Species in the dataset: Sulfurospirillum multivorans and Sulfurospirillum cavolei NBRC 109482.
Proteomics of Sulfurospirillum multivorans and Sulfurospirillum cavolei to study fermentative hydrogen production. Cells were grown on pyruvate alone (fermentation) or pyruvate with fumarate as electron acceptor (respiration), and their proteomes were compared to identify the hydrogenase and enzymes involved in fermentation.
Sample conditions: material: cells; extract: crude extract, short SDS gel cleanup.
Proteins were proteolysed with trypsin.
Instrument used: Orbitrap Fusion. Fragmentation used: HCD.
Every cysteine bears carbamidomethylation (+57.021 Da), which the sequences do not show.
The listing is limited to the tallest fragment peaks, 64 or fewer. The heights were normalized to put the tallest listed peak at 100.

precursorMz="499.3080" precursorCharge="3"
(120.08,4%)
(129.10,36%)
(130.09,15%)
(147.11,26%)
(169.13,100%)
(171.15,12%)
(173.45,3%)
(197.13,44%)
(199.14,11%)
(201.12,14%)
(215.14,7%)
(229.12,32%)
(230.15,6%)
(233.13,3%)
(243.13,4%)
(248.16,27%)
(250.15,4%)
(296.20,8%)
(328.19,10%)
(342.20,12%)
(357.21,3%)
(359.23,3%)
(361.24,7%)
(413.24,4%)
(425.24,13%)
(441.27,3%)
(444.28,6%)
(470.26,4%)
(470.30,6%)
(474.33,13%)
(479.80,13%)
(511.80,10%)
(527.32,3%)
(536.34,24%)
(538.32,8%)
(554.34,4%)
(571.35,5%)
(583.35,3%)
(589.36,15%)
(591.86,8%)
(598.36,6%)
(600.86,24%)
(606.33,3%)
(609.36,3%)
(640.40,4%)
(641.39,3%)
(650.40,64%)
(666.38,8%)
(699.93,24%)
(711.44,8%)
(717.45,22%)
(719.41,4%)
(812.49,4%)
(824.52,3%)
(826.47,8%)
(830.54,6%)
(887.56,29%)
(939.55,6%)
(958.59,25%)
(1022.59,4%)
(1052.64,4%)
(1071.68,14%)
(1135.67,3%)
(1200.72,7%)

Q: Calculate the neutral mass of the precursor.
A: The neutral mass is 1494.902 Da, from (m/z − 1.00728) × 3.

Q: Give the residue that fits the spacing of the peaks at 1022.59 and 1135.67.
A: The step is 113.08; leucine or isoleucine (L/I) has residue mass 113.08 and matches it.

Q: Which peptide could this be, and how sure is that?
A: PVVELAGIKDILTK, 99%

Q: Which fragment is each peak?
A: 129.10 [y1-H2O]; 130.09 [y1-NH3]; 147.11 [y1]; 169.13 [a2]; 171.15 [int VV-CO]; 197.13 [b2]; 199.14 [int VV]; 201.12 [int VE-CO]; 215.14 [int LT]; 229.12 [int VE]; 230.15 [y2-H2O]; 243.13 [int EL]; 248.16 [y2]; 296.20 [b3]; 328.19 [int VVE]; 342.20 [int VEL]; 357.21 [int IKD]; 359.23 [y6²⁺]; 361.24 [y3]; 413.24 [int VELA]; 425.24 [b4]; 441.27 [int VVEL]; 444.28 [y8²⁺]; 470.30 [int IKDI]; 474.33 [y4]; 479.80 [y9²⁺]; 511.80 [b10²⁺]; 536.34 [y10²⁺]; 538.32 [b5]; 571.35 [y5-H2O]; 589.36 [y5]; 591.86 [y11-H2O²⁺]; 600.86 [y11²⁺]; 609.36 [b6]; 641.39 [y12-H2O²⁺]; 650.40 [y12²⁺]; 666.38 [b7]; 699.93 [y13²⁺]; 717.45 [y6]; 830.54 [y7]; 887.56 [y8]; 958.59 [y9]; 1022.59 [b10]; 1071.68 [y10]; 1135.67 [b11]; 1200.72 [y11]

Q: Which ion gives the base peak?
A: m/z 169.13 is due to a2, that is, the first 2 residues (PV), charge 1+, minus CO.

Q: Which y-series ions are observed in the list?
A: y1, y2, y3, y4, y5, y6, y7, y8, y9, y10, y11, y12 and y13.

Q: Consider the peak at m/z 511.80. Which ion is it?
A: The identity of the m/z 511.80 peak is b10²⁺: the first 10 residues (PVVELAGIKD), charge 2+.